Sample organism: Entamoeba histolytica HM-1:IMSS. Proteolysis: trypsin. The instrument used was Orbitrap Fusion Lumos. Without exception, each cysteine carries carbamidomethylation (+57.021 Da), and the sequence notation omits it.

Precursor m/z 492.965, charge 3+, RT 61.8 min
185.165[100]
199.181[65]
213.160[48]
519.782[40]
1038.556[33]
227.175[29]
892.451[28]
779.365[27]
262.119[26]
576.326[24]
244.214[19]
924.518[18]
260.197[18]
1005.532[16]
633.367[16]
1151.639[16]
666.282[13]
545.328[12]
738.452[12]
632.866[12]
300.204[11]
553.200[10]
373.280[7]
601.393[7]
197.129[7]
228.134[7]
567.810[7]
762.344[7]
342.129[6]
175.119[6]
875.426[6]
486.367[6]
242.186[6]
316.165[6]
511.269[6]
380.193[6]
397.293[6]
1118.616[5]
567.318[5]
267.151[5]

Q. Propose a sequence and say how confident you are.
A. VLIINGEHDIIIK [high, 99%]

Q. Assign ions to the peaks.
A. {"260.197": "y2", "373.280": "y3", "486.367": "y4", "601.393": "y5", "738.452": "y6", "924.518": "y8", "1038.556": "y9", "519.782": "y9 2+", "1151.639": "y10", "576.326": "y10 2+", "632.866": "y11 2+", "213.160": "b2", "242.186": "y2-H2O", "511.269": "y9-NH3 2+", "567.318": "y10-H2O 2+", "567.810": "y10-NH3 2+", "185.165": "a2", "199.181": "internal LI-CO", "227.175": "internal LI", "228.134": "internal IN", "633.367": "y11 2+ isotope"}

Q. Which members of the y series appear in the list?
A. y2, y3, y4, y5, y6, y8, y9, y10 and y11.

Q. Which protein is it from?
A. 90 kDa heat shock protein, putative (EHI_163480, C4M3S9), residues 620 to 632.

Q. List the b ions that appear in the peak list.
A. b2.